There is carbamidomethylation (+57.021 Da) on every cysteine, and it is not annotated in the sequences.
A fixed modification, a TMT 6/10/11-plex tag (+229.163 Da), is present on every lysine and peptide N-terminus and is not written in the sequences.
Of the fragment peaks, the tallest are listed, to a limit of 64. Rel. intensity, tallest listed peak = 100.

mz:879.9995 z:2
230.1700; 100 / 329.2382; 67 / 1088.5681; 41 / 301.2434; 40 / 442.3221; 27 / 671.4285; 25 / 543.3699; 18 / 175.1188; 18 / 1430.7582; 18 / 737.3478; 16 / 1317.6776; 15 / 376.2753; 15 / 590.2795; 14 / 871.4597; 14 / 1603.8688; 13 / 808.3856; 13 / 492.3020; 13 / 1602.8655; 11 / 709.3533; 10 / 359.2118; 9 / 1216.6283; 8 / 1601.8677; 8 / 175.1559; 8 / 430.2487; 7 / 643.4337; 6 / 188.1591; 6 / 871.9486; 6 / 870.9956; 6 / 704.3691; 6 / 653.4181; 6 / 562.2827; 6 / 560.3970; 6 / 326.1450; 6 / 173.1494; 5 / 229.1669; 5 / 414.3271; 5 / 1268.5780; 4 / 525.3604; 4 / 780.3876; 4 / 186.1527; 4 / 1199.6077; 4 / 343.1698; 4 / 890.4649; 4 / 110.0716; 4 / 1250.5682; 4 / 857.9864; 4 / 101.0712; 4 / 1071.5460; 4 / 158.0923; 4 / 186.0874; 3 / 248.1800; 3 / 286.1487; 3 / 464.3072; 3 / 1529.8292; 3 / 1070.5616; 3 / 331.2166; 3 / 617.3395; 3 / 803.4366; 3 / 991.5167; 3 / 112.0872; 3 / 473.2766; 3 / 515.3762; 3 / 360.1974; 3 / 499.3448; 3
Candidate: VLTQPSSVSASLGQR
Confidence: 99%
Lower-ranked matches: -
PTMs: only the fixed ones; Precursor error: +0.3 ppm; Explained intensity: 64%; Protein's organism: Bos taurus; Peptide ends: one end was not made by the enzyme; Order not fixed by the main ion series: S6-L12, G13-Q14
Fragment assignments: 101.0712 = imm Q; 112.0872 = imm R-17; 158.0923 = y1-17; 175.1188 = y1; 186.0874 = GQ internal; 230.1700 = intact tag; 286.1487 = y2-17; 301.2434 = a1; 329.2382 = b1; 343.1698 = y3-17; 360.1974 = y3; 414.3271 = a2; 442.3221 = b2; 515.3762 = a3; 525.3604 = b3-18; 543.3699 = b3; 643.4337 = a4; 653.4181 = b4-18; 671.4285 = b4; 870.9956 = precursor-18^2; 991.5167 = y10; 1070.5616 = y11-18; 1071.5460 = y11-17; 1088.5681 = y11; 1199.6077 = y12-17; 1216.6283 = y12; 1317.6776 = y13; 1430.7582 = y14

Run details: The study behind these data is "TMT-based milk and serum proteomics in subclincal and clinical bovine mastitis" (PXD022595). The sample analysed here came from Bos taurus. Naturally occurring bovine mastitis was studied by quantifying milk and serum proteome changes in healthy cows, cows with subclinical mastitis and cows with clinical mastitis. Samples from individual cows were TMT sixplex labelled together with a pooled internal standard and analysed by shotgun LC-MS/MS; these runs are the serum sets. BCA protein assay; 35 µg protein reduced (DTT), alkylated (IAA), acetone-precipitated, trypsin-digested; TMT sixplex labelling with pooled internal standard; DDA LC-MS/MS on Q Exactive. Experimental condition: material: serum. Proteins were digested with trypsin. Tandem mass spectra were obtained on Q Exactive.